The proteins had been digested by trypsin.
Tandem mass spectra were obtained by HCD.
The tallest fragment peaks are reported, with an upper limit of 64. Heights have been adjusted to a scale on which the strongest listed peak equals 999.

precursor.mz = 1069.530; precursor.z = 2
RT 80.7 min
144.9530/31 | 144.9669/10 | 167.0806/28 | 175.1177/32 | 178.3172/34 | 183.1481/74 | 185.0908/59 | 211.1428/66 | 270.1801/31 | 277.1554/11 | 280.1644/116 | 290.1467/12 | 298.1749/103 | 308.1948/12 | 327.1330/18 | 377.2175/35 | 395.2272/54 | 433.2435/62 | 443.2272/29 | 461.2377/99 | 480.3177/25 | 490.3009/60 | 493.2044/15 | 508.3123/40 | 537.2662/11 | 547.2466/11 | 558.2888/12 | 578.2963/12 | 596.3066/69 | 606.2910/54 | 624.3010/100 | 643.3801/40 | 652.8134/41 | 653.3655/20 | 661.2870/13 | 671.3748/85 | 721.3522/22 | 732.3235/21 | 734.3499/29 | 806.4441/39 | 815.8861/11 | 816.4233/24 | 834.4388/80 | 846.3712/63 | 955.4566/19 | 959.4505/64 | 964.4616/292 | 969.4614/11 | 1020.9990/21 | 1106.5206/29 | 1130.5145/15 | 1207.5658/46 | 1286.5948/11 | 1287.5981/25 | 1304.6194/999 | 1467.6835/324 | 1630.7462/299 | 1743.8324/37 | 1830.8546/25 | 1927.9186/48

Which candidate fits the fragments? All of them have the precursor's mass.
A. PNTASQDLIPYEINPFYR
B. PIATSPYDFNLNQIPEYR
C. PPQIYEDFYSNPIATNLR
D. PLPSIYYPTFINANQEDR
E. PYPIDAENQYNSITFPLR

The answer is PLPSIYYPTFINANQEDR, option D.

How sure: confident, 99%
Peak annotations: 1304.6194 (y11+), 1467.6835 (y12+), 1630.7462 (y13+), 964.4616 (y16++), 280.1644 (internal LPS-H2O), 298.1749 (internal LPS), 624.3010 (internal PSIYY), 461.2377 (internal PSIY), 671.3748 (b6+), 834.4388 (b7+), 183.1481 (a2+), 211.1428 (b2+), 959.4505 (y8+), 846.3712 (y7+), 490.3009 (b5-H2O+), 185.0908 (internal PS), 395.2272 (b4+), 1927.9186 (y16+), 1207.5658 (y10+), 652.8134 (y11++), 508.3123 (b5+), 643.3801 (a6+), 806.4441 (a7+), 1743.8324 (y14+), 377.2175 (b4-H2O+), 175.1177 (y1+), 734.3499 (y12++), 1106.5206 (y9+), 167.0806 (internal PS-H2O), 1830.8546 (y15+), 1287.5981 (y11-NH3+), 480.3177 (a5+), 816.4233 (b7-H2O+), 721.3522 (internal PSIYYP), 732.3235 (y6+), 1020.9990 (y17++), 653.3655 (b6-H2O+), 955.4566 (y16-H2O++), 327.1330 (internal YY), 661.2870 (y5+), 290.1467 (y2+), 308.1948 (b3+), 547.2466 (y4+), 815.8861 (y13++), 537.2662 (internal IYYP), 1286.5948 (y11-H2O+), 277.1554 (internal IY)